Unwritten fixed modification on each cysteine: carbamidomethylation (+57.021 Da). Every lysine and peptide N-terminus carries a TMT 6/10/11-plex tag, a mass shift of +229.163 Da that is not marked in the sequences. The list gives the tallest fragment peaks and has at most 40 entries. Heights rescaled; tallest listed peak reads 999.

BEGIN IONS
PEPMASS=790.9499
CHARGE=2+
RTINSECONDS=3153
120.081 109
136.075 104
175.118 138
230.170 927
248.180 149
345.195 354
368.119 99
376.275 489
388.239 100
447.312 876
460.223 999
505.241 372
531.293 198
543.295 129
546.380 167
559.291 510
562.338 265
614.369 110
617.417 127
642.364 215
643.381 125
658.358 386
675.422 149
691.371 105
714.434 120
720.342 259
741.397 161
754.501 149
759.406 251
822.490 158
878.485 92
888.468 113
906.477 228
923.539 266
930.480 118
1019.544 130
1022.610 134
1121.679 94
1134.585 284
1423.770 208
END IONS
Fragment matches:
  120.081 F immonium
  230.170 tag ion
  345.195 b1
  376.275 y1
  447.312 y2
  460.223 b2
  531.293 a3
  559.291 b3
  562.338 y3
  658.358 b4
  675.422 y4
  741.397 b5-H2O
  759.406 b5
  822.490 y5
  878.485 a6
  888.468 b6-H2O
  906.477 b6
  923.539 y6
  1022.610 y7
  1121.679 y8
  1134.585 b8
Suggested sequence: DDVVTFIDAK
Reliability: secure, 99%
Other contenders: none
Mods: only the fixed ones | Formula: C66[13C]8H119N13[15N]2O22 | Mass error: -0.7 ppm | Share of listed intensity explained: 71% | Bonds covered: 9 of 9 | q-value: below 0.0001 | Organism: Homo sapiens | Order taken from the database: none

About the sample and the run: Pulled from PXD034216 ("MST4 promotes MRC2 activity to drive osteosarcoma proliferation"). Biological source: Homo sapiens. Recorded for this sample: strain: SaOS-2; material: osteosarcoma cells; tmt mix: MST4 overexpression and empty vector control, three replicates each. Enzyme used for proteolysis: trypsin. Run on Orbitrap Fusion, fragmented with HCD.